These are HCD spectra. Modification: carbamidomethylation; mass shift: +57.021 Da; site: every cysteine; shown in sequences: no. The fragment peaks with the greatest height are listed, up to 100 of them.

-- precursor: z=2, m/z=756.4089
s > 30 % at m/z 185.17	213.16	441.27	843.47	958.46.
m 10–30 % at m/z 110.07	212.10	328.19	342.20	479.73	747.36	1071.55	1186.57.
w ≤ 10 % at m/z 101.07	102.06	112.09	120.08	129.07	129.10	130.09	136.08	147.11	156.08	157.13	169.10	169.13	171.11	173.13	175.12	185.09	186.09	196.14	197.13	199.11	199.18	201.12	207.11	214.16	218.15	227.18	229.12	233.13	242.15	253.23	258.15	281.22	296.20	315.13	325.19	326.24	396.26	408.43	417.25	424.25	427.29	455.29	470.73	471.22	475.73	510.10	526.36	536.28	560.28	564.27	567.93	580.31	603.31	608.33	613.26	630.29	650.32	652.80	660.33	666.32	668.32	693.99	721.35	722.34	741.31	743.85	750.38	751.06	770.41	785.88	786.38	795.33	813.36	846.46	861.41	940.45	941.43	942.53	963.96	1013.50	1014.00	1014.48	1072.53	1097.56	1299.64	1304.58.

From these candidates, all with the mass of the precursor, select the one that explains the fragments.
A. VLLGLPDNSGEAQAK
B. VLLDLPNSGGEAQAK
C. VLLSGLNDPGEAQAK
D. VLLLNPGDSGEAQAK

Chosen: B (VLLDLPNSGGEAQAK).

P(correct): 99%
Ion assignments: 101.07 imm(Q), 102.06 imm(E), 129.10 y1-H2O, 130.09 y1-NH3, 147.11 y1, 185.17 a2, 199.18 int LL-CO, 201.12 y2-NH3, 212.10 int PN, 213.16 b2, 218.15 y2, 227.18 int LL, 229.12 int LD, 315.13 int GGEA, 325.19 int LPN, 326.24 b3, 342.20 int LLD, 417.25 y4, 441.27 b4, 455.29 int LLDL, 470.73 y10-H2O²⁺, 471.22 y10-NH3²⁺, 479.73 y10²⁺, 536.28 y11²⁺, 603.31 y6, 650.32 y13²⁺, 660.33 y7, 747.36 y8, 861.41 y9, 940.45 y10-H2O, 941.43 y10-NH3, 958.46 y10, 1071.55 y11, 1186.57 y12, 1299.64 y13